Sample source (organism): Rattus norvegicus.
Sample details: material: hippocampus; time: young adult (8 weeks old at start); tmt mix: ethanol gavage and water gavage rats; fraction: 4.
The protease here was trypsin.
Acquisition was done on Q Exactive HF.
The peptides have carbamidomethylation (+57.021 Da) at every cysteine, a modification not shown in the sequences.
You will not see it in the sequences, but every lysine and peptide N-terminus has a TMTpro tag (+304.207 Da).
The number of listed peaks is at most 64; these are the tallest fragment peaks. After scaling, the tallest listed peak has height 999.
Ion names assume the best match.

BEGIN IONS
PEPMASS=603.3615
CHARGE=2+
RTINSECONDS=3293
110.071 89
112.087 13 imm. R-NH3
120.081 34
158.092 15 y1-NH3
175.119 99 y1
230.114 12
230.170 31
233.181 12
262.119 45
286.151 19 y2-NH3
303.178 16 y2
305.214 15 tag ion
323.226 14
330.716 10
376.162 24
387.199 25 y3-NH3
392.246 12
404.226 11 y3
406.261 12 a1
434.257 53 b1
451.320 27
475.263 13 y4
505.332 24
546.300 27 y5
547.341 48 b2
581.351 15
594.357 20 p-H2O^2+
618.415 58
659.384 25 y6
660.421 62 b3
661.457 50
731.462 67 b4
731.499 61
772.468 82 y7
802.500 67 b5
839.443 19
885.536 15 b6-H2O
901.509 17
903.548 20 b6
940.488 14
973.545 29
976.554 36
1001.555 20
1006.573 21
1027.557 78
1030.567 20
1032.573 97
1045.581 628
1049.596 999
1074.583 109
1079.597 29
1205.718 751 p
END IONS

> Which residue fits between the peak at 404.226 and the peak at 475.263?
Observed difference: 71.037. Matching residue: alanine (A). Residue mass: 71.037.

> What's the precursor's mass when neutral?
Applying (m/z − 1.00728) × 2 yields 1204.708 Da.

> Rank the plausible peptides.
ELLAATQR
Confidence in the match: very high, 99%